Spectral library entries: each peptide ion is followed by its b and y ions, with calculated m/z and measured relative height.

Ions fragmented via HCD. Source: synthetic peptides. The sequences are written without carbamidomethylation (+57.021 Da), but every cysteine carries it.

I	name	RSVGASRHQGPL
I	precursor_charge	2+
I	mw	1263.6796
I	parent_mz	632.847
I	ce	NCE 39
Mass, Relative, Annotation
229.155, 100, y2
426.233, 69, b8++
551.294, 55, y5
558.299, 37, b6
714.401, 37, b7
922.485, 58, y9
1021.554, 65, y10
1108.586, 100, y11

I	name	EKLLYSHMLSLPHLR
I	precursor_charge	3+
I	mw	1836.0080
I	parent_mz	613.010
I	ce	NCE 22
Mass, Relative, Annotation
175.119, 13, y1
258.145, 7, b2
261.661, 22, y4++
288.203, 4, y2
371.229, 16, b3
418.261, 2, y7++
436.237, 12, b7++
483.781, 10, y8++
484.313, 6, b4
501.758, 10, b8++
522.315, 65, y4
552.311, 9, y9++
558.299, 17, b9++
595.827, 21, y10++
601.816, 12, b10++
635.399, 7, y5
658.358, 22, b11++
677.358, 53, y11++
722.431, 34, y6
733.900, 52, y12++
734.408, 38, b6
775.413, 3, b13++
790.443, 100, y13++
831.955, 4, b14++
835.515, 19, y7
871.467, 3, b7
966.555, 8, y8
1002.508, 3, b8

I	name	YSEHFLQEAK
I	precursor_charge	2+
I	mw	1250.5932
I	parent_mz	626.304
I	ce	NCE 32
Mass, Relative, Annotation
147.113, 62, y1
218.150, 100, y2
251.103, 22, b2
347.193, 22, y3
380.145, 2, b3
436.735, 86, y7++
453.211, 8, b7++
475.251, 27, y4
501.256, 24, y8++
517.204, 32, b4
517.733, 8, b8++
544.772, 84, y9++
553.251, 1, b9++
588.335, 53, y5
664.273, 38, b5
735.404, 83, y6
777.357, 26, b6
872.462, 45, y7
905.415, 22, b7
1001.505, 17, y8
1034.458, 30, b8
1088.537, 15, y9
1105.495, 14, b9

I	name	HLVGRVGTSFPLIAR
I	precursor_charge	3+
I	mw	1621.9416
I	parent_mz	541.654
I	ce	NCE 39
Mass, Relative, Annotation
175.119, 52, y1
246.156, 9, y2
251.150, 60, b2
282.174, 4, b5++
285.192, 10, y5++
350.219, 4, b3
358.726, 1, y6++
359.240, 12, y3
360.219, 1, b7++
407.240, 1, b4
410.743, 2, b8++
454.259, 7, b9++
472.324, 11, y4
527.793, 12, b10++
563.341, 1, b5
569.377, 35, y5
576.320, 4, b11++
608.862, 2, y11++
632.862, 2, b12++
637.372, 18, y12++
686.907, 100, y13++
716.445, 5, y6
719.431, 1, b7
743.449, 81, y14++
803.477, 7, y7
820.479, 1, b8
904.525, 4, y8
907.511, 2, b9
961.547, 13, y9
1054.579, 3, b10
1060.615, 9, y10
1216.716, 1, y11
1264.716, 1, b12

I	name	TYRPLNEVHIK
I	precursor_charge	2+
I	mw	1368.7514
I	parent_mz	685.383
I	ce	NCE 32
Mass, Relative, Annotation
147.113, 13, y1
260.197, 29, y2
265.118, 4, b2
373.203, 2, b6++
397.256, 21, y3
421.219, 15, b3
437.725, 16, b7++
475.277, 2, y8++
487.259, 6, b8++
496.324, 9, y4
518.272, 1, b4
555.788, 90, b9++
612.330, 14, b10++
625.367, 1, y5
631.356, 3, b5
634.859, 1, y10++
739.410, 1, y6
745.399, 5, b6
874.442, 55, b7
949.547, 10, y8
973.510, 100, b8
1110.569, 27, b9
1223.653, 2, b10

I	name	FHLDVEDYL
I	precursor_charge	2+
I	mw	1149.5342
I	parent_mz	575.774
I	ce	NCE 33
Mass, Relative, Annotation
132.102, 100, y1
285.135, 13, b2
295.165, 4, y2
398.219, 5, b3
513.246, 8, b4
612.314, 8, b5
741.357, 2, b6
856.384, 22, b7
1019.447, 4, b8

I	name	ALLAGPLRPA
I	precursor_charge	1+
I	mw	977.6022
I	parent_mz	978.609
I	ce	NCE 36
Mass, Relative, Annotation
185.128, 34, b2
187.108, 54, y2
298.213, 59, b3
426.271, 25, b5
636.408, 21, b7
792.509, 75, b8
907.572, 100, y9

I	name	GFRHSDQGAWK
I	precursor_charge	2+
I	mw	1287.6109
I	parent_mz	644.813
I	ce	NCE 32
Mass, Relative, Annotation
147.113, 68, y1
333.192, 58, y2
361.198, 26, b3
443.202, 39, b8++
461.251, 10, y4
464.717, 32, y8++
478.720, 64, b9++
571.760, 18, b10++
589.309, 27, y5
700.316, 84, b6
828.375, 12, b7
885.396, 14, b8
928.427, 63, y8
956.433, 100, b9
1142.513, 29, b10

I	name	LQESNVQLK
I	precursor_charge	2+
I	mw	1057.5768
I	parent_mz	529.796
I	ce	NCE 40
Mass, Relative, Annotation
147.113, 100, y1
242.150, 64, b2
260.197, 32, y2
388.255, 43, y3
458.225, 17, b4
487.324, 16, y4
671.336, 13, b6
688.399, 25, y6
817.441, 54, y7
945.500, 10, y8

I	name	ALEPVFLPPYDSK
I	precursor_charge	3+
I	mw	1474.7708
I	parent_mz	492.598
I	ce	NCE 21
Mass, Relative, Annotation
185.128, 11, b2
314.171, 3, b3
353.674, 100, y6++
410.216, 4, y7++
411.224, 1, b4
510.292, 11, b5
581.811, 7, y10++
609.288, 27, y5
646.332, 4, y11++
657.361, 53, b6
706.341, 80, y6
770.445, 22, b7
819.425, 4, y7
966.493, 3, y8